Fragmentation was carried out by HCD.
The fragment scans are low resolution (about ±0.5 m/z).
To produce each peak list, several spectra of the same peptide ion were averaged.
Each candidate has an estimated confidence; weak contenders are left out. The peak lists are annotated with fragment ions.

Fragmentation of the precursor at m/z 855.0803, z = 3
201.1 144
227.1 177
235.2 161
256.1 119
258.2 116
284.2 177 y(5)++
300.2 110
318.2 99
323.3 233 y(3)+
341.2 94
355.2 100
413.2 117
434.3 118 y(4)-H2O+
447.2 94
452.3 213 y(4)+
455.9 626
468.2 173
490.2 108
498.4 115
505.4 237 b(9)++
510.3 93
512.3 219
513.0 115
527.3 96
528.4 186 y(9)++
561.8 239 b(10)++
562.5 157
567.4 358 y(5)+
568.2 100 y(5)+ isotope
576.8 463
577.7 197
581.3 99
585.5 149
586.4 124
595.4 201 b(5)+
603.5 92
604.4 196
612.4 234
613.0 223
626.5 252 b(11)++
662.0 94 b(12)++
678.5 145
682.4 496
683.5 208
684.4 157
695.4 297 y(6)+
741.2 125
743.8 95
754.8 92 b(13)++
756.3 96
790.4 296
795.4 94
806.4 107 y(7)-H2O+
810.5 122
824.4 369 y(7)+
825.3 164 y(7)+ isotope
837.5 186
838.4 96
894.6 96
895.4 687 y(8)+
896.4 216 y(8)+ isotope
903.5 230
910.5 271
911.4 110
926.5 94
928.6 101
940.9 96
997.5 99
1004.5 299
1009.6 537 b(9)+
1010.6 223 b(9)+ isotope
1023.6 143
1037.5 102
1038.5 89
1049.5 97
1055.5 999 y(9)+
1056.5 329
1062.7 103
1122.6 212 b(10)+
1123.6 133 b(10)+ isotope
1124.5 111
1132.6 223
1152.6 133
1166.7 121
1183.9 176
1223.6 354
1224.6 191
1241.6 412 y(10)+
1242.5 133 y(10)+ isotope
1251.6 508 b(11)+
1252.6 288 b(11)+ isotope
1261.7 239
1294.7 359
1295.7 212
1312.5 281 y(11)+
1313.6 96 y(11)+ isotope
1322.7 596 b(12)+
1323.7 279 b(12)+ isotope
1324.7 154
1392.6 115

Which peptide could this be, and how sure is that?
1. VPEIRPAMDLEAWC(cam)AEQDEGL(+6)K: 0.99

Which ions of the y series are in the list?
y3, y4, y5, y6, y7, y8, y9, y10 and y11.